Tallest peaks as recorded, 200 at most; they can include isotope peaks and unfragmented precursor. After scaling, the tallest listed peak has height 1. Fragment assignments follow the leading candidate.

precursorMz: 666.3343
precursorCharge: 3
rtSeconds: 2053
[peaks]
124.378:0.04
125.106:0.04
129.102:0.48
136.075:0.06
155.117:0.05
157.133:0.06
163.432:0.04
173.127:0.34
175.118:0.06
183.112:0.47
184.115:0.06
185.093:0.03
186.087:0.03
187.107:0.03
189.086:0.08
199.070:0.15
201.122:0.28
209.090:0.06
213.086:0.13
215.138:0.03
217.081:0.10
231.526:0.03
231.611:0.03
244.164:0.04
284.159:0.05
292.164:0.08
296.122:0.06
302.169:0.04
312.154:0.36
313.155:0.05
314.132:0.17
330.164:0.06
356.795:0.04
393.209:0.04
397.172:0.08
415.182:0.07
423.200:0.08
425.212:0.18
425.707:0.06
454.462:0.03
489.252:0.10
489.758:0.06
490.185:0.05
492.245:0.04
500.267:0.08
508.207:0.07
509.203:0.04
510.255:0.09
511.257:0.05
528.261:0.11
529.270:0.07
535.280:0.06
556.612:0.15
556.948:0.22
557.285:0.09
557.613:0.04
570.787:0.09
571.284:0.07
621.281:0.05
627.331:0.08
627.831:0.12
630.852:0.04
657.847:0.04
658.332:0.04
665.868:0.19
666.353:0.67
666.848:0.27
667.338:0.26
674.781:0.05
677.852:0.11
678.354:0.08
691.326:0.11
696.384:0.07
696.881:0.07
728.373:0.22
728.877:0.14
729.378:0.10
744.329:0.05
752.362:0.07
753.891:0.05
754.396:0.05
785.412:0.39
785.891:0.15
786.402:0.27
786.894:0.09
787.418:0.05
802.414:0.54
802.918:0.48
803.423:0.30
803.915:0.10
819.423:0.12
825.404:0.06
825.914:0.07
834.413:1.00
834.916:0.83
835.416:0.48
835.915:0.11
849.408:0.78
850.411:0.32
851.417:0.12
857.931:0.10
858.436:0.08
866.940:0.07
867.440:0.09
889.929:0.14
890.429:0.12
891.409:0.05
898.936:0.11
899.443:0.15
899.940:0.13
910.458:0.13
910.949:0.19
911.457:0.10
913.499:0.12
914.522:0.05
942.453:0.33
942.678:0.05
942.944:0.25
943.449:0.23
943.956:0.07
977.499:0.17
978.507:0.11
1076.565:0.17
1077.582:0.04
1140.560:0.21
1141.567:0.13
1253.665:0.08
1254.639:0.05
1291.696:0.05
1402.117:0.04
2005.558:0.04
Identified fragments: [(175.12, "y1+ +R"), (423.20, "y3+ +TM[+15.9949]"), (752.36, "y6+ +SLE"), (849.41, "y7+ +P"), (425.21, "y7++"), (977.50, "y8+ +K"), (489.25, "y8++"), (1140.56, "y9+ +Y"), (570.79, "y9++"), (1253.67, "y10+ +L"), (627.33, "y10++"), (677.85, "y11++ +T"), (728.37, "y12++ +T"), (785.89, "y13++ +D"), (834.41, "y14++ +P"), (556.61, "y14+++"), (898.94, "y15++ +E"), (942.45, "y16++ +S"), (201.12, "b2+ +LS"), (330.16, "b3+ +E"), (744.33, "b7+"), (785.41, "y7-CH4SO+"), (393.21, "y7-CH4SO++"), (913.50, "y8-CH4SO+"), (1076.57, "y9-CH4SO+"), (753.89, "y13-CH4SO++"), (802.41, "y14-CH4SO++"), (825.40, "y14-H2O++"), (825.91, "y14-NH3++"), (866.94, "y15-CH4SO++"), (889.93, "y15-H2O++"), (910.46, "y16-CH4SO++"), (183.11, "b2-H2O+"), (312.15, "b3-H2O+"), (658.33, "b12-NH3++"), (173.13, "a2+"), (302.17, "a3+"), (189.09, "int SE-CO"), (199.07, "int SE-H2O"), (213.09, "int PD"), (215.14, "int TL"), (217.08, "int SE"), (292.16, "int YK"), (296.12, "int SEP-H2O"), (314.13, "int SEP"), (415.18, "int PDTT"), (528.26, "int PDTTL"), (691.33, "int PDTTLY"), (136.08, "imm Y"), (184.12, "b2-H2O+ 13C"), (313.16, "b3-H2O+ 13C"), (556.95, "y14+++ 13C"), (557.29, "y14+++ 13C2"), (571.28, "y9++ 13C"), (627.83, "y10++ 13C"), (678.35, "y11++ 13C"), (728.88, "y12++ 13C"), (729.38, "y12++ 13C2"), (754.40, "y13-CH4SO++ 13C"), (802.92, "y14-CH4SO++ 13C"), (803.42, "y14-CH4SO++ 13C2"), (834.92, "y14++ 13C"), (835.42, "y14++ 13C2"), (835.92, "y14++ 13C3"), (850.41, "y7+ 13C"), (851.42, "y7+ 13C2"), (867.44, "y15-CH4SO++ 13C"), (890.43, "y15-H2O++ 13C"), (899.44, "y15++ 13C"), (899.94, "y15++ 13C2"), (978.51, "y8+ 13C"), (1141.57, "y9+ 13C")]
Peptide: LSEPDTTLYKPSLETM[+15.9949]R - confident, 99%
Molecular formula: C86H141N21O31S | Bonds covered: 13 of 16 | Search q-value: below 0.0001 | Protein match: 26S proteasome non-ATPase regulatory subunit 2 (rpn-1, Q9GZH5) | Organism: Caenorhabditis elegans | Order taken from the database: S12-E14, T15-M16

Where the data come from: The sample material stems from Caenorhabditis elegans. Sample conditions: material: embryos; treatment: heat stress (26 °C); extract: GFP-Trap immunoprecipitation. The sample was digested using trypsin. The instrument in this experiment was Orbitrap Exploris 480; ions were fragmented by HCD.